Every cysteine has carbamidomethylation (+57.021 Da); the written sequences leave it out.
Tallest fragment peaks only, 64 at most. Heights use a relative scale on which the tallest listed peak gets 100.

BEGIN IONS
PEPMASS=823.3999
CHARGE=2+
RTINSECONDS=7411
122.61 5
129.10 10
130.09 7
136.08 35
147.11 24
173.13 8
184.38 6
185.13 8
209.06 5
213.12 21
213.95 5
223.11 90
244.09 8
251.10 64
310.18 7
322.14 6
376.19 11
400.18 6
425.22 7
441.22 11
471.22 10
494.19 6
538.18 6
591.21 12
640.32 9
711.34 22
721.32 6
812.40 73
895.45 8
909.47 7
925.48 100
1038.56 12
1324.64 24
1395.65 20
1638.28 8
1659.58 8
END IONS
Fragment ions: 925.48 y8, 223.11 a2, 812.40 y7, 251.10 b2, 136.08 imm Y, 147.11 y1, 711.34 y6, 1038.56 y9, 591.21 b6-NH3, 441.22 y3, 129.10 y1-H2O, 640.32 y5, 244.09 int. AGD, 130.09 y1-NH3, 310.18 y2, 721.32 b7, 322.14 b3, 494.19 b5, 400.18 int. GDNI
Peptide matches:
1. SYAGDNIITAQAMYK 0.99
Modifications: none
Chemical formula: C72H112N18O24S
Calculated monoisotopic mass: 1644.7818 Da
Precursor mass error: +2.1 ppm
Intensity explained: 75%
Cleavages seen: 11 of 14
Protein match: Claudin-7 (CLDN7, O95471)
Location: 34-48
Order not fixed by the main ion series: S1-Y2, G4-D5, Q11-A12

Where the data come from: organism=Homo sapiens. Experimental condition: material: colorectal tissue, microdissected cells (FFPE); clinical group: adenoma. Fragmented using HCD.